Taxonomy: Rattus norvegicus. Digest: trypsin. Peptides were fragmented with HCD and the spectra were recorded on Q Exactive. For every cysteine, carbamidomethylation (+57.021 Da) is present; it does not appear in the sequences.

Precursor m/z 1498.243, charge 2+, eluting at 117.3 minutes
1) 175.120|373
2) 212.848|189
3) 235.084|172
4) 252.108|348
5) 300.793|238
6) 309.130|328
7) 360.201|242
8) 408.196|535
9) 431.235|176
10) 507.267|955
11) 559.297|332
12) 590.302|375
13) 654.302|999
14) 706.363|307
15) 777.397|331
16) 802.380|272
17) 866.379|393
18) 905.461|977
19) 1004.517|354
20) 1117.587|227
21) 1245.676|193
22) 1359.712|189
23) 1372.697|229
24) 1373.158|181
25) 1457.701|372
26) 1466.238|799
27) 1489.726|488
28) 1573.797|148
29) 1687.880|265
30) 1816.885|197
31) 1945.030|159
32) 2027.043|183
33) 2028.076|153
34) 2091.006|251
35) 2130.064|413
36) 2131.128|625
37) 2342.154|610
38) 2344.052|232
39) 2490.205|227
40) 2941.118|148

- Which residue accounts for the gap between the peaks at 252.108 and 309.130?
  With a residue mass of 57.021, glycine (G) matches the gap of 57.022.

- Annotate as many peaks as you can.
  175.120 = y(1), 360.201 = y(3), 431.235 = y(4), 559.297 = y(6), 706.363 = y(7), 777.397 = y(8), 905.461 = y(10), 1004.517 = y(11), 1245.676 = y(13), 1359.712 = y(14), 1687.880 = y(17), 1945.030 = y(19), 2130.064 = y(21), 2342.154 = y(23), 1372.697 = y(27)^2+, 252.108 = b(2), 309.130 = b(3), 408.196 = b(4), 507.267 = b(5), 654.302 = b(6), 866.379 = b(8), 2091.006 = b(19), 235.084 = b(2)-NH3, 590.302 = b(6)-CH4SO, 802.380 = b(8)-CH4SO, 1466.238 = precursor-CH4SO^2+, 1489.726 = precursor-NH3^2+

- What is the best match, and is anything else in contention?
  1) NHGVVM(ox)PDANKENTLNQLVGAAFGAAGQR, firm, 99%